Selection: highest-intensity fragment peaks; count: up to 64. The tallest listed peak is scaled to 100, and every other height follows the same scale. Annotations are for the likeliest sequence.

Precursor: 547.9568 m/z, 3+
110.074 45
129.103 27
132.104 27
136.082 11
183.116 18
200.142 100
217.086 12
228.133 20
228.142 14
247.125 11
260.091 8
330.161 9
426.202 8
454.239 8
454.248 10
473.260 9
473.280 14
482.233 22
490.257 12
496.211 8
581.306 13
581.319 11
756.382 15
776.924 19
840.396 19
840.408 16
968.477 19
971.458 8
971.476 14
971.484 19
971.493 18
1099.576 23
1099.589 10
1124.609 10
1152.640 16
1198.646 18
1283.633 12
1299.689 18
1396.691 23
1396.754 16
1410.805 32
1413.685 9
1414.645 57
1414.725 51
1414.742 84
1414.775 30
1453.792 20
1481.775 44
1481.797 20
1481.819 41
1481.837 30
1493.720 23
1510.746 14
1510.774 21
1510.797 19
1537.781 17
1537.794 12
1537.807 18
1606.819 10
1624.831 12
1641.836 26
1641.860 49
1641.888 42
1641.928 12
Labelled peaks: 110.07: immonium H, 132.10: y1+, 200.14: a2+, 228.13: b2+, 247.13: y2+, 260.09: int GSD, 330.16: int LDT, 426.20: b4-H2O+, 490.26: y5+, 971.48: y10+, 1099.58: y11+, 1198.65: y12+, 1299.69: y13+, 1396.69: y14-H2O+, 1414.73: y14+, 1493.72: b15-NH3+, 1510.75: b15+, 1510.77: y15-NH3+, 1641.84: precursor+
Peptide: NLDTVKGSSLHVGSDL, probability 0.99
Modified residues: none
Chemical formula: C69H116N20O26
Precursor error: +7.1 ppm
Bonds covered: 8 of 15
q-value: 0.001
Species: Homo sapiens
Observed mass: 1640.849 Da
Order taken from the database: N1-L2, G7-H11, V12-S14

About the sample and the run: Sample origin: Homo sapiens. Sample details: run type: fraction series; strain: IHW09100; material: HLA-homozygous B lymphoblastoid cells; medium: RPMI with 15% fetal bovine serum and sodium pyruvate; extract: HLA-DQ-bound peptides (SPVL3 antibody affinity eluate); fraction: RP-HPLC fraction 20. Protease treatment was omitted before the peptides were measured. Analysis was carried out on TripleTOF 5600.